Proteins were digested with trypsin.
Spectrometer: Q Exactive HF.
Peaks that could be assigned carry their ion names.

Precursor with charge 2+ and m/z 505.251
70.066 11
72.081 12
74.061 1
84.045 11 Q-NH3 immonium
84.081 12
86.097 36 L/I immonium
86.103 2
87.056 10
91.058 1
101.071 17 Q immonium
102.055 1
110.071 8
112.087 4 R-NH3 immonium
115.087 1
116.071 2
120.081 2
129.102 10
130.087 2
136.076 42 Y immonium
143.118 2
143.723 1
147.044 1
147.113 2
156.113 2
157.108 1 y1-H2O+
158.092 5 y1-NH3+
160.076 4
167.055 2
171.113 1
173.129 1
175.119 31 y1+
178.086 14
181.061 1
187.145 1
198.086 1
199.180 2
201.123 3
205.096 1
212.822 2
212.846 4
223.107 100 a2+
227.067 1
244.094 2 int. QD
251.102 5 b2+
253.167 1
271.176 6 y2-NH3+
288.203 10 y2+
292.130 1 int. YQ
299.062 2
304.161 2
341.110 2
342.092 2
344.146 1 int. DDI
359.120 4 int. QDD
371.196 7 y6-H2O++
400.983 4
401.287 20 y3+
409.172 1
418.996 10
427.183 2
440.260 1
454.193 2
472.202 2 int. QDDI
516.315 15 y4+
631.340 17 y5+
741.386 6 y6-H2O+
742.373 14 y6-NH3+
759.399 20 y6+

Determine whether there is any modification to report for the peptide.
No, none.

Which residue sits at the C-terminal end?
Arginine, R.

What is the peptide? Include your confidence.
SYQDDIIR
ID confidence: 0.99

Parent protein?
DUF2865 domain-containing protein (SAMN04488557_4135, A0A1I7NWR9, Hyphomicrobium facile), residues 220 to 227 (shared; other genes: 1).

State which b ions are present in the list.
b2.

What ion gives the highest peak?
Ion a2+ is the peak at m/z 223.107: the first 2 residues (SY), charge 1+, minus CO.

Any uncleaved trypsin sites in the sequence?
Missed cleavages: none.